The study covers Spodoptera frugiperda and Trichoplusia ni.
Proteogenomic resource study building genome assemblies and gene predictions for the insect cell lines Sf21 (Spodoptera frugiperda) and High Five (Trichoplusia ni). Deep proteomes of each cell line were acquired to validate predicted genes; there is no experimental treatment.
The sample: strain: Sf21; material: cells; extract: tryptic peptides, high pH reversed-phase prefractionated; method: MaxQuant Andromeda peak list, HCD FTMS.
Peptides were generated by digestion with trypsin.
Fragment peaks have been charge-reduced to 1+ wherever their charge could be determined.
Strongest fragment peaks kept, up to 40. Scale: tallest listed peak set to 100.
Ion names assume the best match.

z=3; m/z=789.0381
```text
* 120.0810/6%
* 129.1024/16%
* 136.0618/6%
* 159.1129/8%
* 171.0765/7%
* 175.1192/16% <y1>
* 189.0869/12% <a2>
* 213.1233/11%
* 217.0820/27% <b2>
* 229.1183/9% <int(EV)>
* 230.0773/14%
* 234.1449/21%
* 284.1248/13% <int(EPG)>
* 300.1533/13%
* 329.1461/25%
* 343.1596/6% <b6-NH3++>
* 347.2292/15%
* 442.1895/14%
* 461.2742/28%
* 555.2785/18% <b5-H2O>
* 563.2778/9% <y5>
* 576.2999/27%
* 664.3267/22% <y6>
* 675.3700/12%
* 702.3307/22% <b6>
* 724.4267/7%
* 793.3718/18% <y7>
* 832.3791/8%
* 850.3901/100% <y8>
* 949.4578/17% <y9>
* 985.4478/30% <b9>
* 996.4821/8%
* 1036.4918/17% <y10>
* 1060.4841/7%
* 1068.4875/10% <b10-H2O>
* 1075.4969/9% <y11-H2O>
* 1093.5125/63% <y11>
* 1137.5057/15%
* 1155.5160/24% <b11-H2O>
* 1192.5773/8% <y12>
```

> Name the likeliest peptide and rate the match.
SEVKEEPGETSVGSVGETTTGER (confident)

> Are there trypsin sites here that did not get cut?
missed=1; after K4.